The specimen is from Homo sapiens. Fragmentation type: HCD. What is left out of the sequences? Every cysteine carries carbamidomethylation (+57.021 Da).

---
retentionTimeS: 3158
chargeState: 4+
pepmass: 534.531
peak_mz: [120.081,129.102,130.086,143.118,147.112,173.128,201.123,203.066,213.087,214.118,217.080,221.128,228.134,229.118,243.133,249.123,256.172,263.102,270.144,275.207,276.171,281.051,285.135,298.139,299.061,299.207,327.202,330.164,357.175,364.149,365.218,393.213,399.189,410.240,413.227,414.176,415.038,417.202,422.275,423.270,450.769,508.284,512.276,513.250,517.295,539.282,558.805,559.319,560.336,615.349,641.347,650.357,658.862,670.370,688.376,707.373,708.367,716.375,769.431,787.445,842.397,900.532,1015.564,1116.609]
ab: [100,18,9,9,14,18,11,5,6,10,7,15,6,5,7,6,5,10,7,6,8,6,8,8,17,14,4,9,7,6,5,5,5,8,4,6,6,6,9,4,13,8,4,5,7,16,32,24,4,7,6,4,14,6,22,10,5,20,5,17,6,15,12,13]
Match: VGGLETFDSLTDLVEHFKK
Match confidence: 99%
Mods: none
Calculated monoisotopic mass: 2134.0946 Da
Matched intensity: 77%
Protein match: Tyrosine-protein phosphatase non-receptor type 6 (PTPN6, P29350)
Position in protein: 178-196
Protein's organism: Homo sapiens
Precursor neutral mass: 2134.095 Da
Peak labels: imm(F) at 120.08; a2 at 129.10; y1-17 at 130.09; y1 at 147.11; int(SL-28) at 173.13; int(SL) at 201.12; int(DS) at 203.07; b3 at 214.12; int(TD) at 217.08; int(TF-28) at 221.13; int(GGL) at 228.13; int(DL) at 229.12; int(LE) at 243.13; int(TF) at 249.12; int(FD) at 263.10; y2 at 275.21; int(FK) at 276.17; int(HF) at 285.14; a4 at 299.21; b4 at 327.20; int(LTD) at 330.16; int(GGLE) at 357.18; int(TFD) at 364.15; int(HFK) at 413.23; int(EHF) at 414.18; y3 at 422.28; y7^2 at 450.77; y8^2 at 508.28; b6-18 at 539.28; y9^2 at 558.81; y10^2 at 615.35; y11^2 at 658.86; y5-18 at 670.37; y5 at 688.38; y12-18^2 at 707.37; y12^2 at 716.38; y6-18 at 769.43; y6 at 787.45; y7 at 900.53; y8 at 1015.56; y9 at 1116.61